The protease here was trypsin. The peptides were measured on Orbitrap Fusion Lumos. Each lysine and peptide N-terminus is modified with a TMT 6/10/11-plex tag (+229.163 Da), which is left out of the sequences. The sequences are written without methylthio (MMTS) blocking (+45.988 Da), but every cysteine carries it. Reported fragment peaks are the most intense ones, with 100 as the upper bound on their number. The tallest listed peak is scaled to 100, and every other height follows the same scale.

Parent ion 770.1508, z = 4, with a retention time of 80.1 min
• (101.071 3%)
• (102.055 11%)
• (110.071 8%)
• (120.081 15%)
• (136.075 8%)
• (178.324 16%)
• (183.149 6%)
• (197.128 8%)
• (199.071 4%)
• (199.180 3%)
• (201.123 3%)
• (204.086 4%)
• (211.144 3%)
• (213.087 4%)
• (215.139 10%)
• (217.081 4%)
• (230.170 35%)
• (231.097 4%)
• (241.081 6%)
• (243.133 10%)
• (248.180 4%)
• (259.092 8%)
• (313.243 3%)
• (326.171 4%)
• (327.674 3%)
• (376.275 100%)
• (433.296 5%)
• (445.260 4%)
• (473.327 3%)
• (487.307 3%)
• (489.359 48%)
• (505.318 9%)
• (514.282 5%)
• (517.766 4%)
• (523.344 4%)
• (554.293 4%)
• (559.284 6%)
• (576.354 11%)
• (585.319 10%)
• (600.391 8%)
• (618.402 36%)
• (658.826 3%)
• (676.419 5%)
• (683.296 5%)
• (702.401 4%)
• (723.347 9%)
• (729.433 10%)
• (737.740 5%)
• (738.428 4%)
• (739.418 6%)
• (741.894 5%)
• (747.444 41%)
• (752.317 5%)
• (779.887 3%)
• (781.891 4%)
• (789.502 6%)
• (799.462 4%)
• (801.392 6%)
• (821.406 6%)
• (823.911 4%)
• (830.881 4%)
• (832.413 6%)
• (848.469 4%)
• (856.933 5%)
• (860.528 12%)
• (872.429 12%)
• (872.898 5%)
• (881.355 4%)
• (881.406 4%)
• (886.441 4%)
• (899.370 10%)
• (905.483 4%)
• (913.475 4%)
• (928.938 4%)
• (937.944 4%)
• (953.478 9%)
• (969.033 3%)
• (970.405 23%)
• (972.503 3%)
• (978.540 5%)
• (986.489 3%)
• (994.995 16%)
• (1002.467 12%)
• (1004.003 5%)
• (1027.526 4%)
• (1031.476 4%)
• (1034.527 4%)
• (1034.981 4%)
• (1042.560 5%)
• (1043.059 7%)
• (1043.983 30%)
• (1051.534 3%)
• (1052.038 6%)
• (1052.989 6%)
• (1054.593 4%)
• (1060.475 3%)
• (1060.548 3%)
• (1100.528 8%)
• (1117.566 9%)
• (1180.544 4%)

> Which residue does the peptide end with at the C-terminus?
That is lysine (K).

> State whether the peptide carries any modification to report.
Yes. Modification entry: phosphorylation on S3.

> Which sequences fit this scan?
SQS[+79.9663]ASEAPLSQQHTLETLLEEIK (95%)

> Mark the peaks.
y1	376.275
y2	489.359
y3	618.402
y4	747.444
y5	860.528
y6²⁺	487.307
y16²⁺	1054.593
b2	445.260
b4	683.296
b6	899.370
b7	970.405
b9	1180.544
b13²⁺	830.881
b14²⁺	881.406
b15²⁺	937.944
b16²⁺	1002.467
b17²⁺	1052.989
y3-H2O	600.391
y4-H2O	729.433
b3-H3PO4	514.282
b4-H3PO4	585.319
b5-H2O	752.317
b6-H3PO4	801.392
b6-H2O	881.355
b7-H3PO4	872.429
b13-H3PO4²⁺	781.891
b14-H3PO4²⁺	832.413
b15-H2O²⁺	928.938
b16-H3PO4²⁺	953.478
b17-H3PO4²⁺	1004.003
b17-H2O²⁺	1043.983
b18-H3PO4²⁺	1060.548
b18-H2O²⁺	1100.528
int. PL-CO	183.149
int. TL-H2O	197.128
int. SE-H2O	199.071
int. LS	201.123
int. PL	211.144
int. ET-H2O	213.087
int. TL	215.139
int. SE	217.081
int. ET	231.097
int. EE-H2O	241.081
int. LE	243.133
int. EE	259.092
int. PLSQQ	554.293
imm Q	101.071
imm E	102.055
imm H	110.071
intact tag	230.170